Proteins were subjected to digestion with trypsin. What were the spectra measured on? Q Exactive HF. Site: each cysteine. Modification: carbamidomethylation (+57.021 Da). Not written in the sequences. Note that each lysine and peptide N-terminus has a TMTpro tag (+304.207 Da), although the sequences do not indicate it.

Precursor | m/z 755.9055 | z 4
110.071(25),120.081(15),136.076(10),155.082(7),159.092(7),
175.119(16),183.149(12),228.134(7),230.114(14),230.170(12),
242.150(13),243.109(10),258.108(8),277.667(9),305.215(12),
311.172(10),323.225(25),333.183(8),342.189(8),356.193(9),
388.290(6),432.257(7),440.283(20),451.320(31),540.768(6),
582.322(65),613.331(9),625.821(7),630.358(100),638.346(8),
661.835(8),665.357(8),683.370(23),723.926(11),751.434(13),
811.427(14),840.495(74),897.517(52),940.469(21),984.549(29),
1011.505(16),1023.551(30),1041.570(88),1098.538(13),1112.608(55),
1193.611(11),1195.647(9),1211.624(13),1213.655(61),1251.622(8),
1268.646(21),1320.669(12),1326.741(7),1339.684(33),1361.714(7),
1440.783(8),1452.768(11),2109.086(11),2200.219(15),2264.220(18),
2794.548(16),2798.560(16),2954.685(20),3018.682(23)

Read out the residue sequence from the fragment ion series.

The neutral mass of the precursor (m/z 755.9055, 4+) is 3019.593 Da.

Series: y; read from: C-terminus; start: water plus a proton (19.018):
y1 175.119: +156.101 = R
y? 432.257: +257.138 = a gap (could be R + T, in either order)
y? 630.358: +198.101 = a gap (could be P + T, in either order)
y? 840.495: +210.137 = a gap (could be L/I + P, in either order)
y? 897.517: +57.022 = G
y? 984.549: +87.032 = S
y? 1041.570: +57.021 = G
y? 1112.608: +71.038 = A
y? 1213.655: +101.047 = T
y? 1326.741: +113.086 = L/I
y? 1440.783: +114.042 = N
From the final y ion to the full peptide (MH+): 1579.82 = a gap, not read here

b series read N-terminus first; origin at a proton (1.007):
b2 582.322: +581.315 = a gap (could be N + Y, after taking off the terminal +304.21, in either order)
b3 683.370: +101.048 = T
b4 811.427: +128.057 = Q
b5 940.469: +129.042 = E
b6 1011.505: +71.036 = A
b7 1098.538: +87.033 = S
b8 1211.624: +113.086 = L/I
b9 1268.646: +57.022 = G
b10 1339.684: +71.038 = A
b11 1452.768: +113.084 = L/I

Across the two ladders, b 1452.768 to the complement of y 1440.783: 128.06 = Q

Together the steps give {581.315}TQEASLGALQNLTAGSG{210.137}{198.101}{257.138}R, with each open stretch written as its mass. Read L as L or I.

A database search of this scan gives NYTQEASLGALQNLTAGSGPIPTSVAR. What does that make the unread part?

Gap 581.315 -> [TMTpro]-NY (581.313)
Gap 210.137 -> PI (210.137)
Gap 198.101 -> PT (198.100)
Gap 257.138 -> SVA (257.138)
Whole peptide: calculated 3019.590 Da, measured 3019.593.

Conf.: confident
Identified fragments: 630.358: y6, 1041.570: y11, 840.495: y8, 582.322: b2, 1213.655: y13, 1112.608: y12, 897.517: y9, 1339.684: b10, 1023.551: y11-H2O, 984.549: y10, 683.370: b3, 1268.646: b9, 940.469: b5, 1011.505: b6, 175.119: y1, 811.427: b4, 230.114: internal-TQ, 1211.624: b8, 1098.538: b7, 242.150: internal-LQ, 305.215: intact tag, 1193.611: b8-H2O, 1452.768: b11, 243.109: internal-QN, 136.076: imm Y, 613.331: y6-NH3, 356.193: internal-LQN, 1195.647: y13-H2O, 1440.783: y15, 258.108: internal-QE, 1251.622: b9-NH3, 665.357: b3-H2O, 228.134: internal-NL, 1326.741: y14, 155.082: internal-GP, 432.257: y4